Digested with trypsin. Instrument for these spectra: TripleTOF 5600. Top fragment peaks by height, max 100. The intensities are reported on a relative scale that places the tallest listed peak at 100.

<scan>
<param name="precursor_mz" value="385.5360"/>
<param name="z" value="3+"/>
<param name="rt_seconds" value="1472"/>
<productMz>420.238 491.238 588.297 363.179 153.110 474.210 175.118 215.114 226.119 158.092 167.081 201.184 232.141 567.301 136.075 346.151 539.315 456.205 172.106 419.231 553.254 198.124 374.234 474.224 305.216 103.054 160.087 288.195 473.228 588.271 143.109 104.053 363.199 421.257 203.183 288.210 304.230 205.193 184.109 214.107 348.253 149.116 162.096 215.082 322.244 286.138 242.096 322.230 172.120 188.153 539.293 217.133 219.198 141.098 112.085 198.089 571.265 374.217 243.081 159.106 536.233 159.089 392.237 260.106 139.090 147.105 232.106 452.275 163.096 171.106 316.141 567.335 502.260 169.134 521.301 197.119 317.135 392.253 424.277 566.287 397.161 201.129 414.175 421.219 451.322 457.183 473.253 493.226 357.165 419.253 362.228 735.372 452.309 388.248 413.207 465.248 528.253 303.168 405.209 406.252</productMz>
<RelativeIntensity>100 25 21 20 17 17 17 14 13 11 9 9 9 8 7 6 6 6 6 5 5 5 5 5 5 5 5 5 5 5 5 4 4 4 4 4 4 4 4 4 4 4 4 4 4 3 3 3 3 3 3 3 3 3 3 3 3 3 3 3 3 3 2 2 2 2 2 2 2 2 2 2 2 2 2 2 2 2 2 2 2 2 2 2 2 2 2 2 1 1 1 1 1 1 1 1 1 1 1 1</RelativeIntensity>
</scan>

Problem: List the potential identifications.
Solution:
1. [iTRAQ8plex]-DFPQMGR | 99%

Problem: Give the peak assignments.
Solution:
420.238	b1
491.238	y4
588.297	y5
363.179	y3
474.210	y4-NH3
175.118	y1
215.114	y2-NH3
226.119	int. PQ
158.092	y1-NH3
232.141	y2
567.301	b2
346.151	y3-NH3
539.315	a2
198.124	int. PQ-CO
473.228	y4-H2O
104.053	immonium M
286.138	y5-NH3^2
112.085	immonium R-NH3
571.265	y5-NH3
260.106	int. QM
735.372	y6

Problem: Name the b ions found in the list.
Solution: b1 and b2.